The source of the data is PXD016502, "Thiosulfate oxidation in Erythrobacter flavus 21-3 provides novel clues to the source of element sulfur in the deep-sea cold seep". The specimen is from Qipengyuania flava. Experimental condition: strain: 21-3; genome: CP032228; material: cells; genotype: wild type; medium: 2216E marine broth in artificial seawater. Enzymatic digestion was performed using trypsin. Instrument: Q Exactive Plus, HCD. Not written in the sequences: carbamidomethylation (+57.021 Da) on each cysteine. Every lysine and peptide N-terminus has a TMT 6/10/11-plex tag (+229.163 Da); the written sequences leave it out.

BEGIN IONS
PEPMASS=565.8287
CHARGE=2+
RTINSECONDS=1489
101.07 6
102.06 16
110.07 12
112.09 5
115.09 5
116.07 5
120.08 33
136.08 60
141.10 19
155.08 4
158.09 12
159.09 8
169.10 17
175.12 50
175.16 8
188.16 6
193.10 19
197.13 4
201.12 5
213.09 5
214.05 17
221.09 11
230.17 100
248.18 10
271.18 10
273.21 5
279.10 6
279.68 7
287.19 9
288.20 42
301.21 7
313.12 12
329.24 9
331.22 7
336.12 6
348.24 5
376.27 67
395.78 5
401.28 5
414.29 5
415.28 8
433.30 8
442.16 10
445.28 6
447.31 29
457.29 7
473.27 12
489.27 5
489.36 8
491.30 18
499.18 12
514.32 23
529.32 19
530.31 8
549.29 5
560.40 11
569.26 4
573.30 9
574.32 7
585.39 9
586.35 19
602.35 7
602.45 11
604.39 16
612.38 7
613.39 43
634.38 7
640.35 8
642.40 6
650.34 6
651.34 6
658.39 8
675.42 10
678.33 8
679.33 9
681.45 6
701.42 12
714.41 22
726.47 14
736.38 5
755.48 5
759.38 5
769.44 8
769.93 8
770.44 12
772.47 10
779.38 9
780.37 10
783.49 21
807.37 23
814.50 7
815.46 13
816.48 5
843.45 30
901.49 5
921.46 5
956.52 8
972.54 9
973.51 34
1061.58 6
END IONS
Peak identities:
mz,ion
101.07,imm. Q
102.06,imm. E
112.09,imm. R-NH3
158.09,y1-NH3
159.09,imm. W
175.12,y1
230.17,whole tag
271.18,y2-NH3
287.19,b1
288.20,y2
445.28,a2
473.27,b2
586.35,b3
658.39,y5
714.41,b4
815.46,a5
843.45,b5
Proposed peptides:
* GWLQELR: 98%
Elemental formula: C49[13C]4H84N13[15N]O13; Precursor mass error: -1.6 ppm; Matched intensity: 28%; Cleavages seen: 6 of 6; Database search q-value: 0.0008; Observed mass: 1129.643 Da